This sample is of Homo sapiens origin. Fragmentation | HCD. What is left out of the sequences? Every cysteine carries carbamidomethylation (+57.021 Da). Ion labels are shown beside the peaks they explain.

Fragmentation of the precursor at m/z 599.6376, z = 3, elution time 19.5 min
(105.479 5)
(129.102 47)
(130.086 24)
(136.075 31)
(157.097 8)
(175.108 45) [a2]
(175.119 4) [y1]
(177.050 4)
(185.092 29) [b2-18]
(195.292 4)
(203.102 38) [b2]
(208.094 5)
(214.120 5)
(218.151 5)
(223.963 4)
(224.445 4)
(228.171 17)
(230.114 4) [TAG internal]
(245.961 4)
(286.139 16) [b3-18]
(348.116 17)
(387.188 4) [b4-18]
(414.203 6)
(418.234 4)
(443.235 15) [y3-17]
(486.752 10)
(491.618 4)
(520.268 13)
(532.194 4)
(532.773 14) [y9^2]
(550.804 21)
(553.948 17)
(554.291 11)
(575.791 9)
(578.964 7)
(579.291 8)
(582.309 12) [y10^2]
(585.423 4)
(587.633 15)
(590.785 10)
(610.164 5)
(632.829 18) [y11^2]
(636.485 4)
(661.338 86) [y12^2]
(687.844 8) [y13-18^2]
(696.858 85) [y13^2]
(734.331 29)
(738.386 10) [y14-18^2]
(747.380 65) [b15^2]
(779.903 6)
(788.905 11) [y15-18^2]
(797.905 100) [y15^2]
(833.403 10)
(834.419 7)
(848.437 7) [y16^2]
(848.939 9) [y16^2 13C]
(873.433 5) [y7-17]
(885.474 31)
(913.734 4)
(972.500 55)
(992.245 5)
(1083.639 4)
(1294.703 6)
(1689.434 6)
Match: TTTTAGTVSSTTEVRER, probability 99%
Modifications: none
Chemical formula: C71H125N23O31
Theoretical neutral mass: 1795.8912 Da
Mass error: -0.1 ppm
Intensity explained: 54%
Protein: Protein phosphatase 1 regulatory subunit 12A (PPP1R12A, O14974)
Precursor neutral mass: 1795.891 Da
Residues whose order the peaks leave open: S9-R15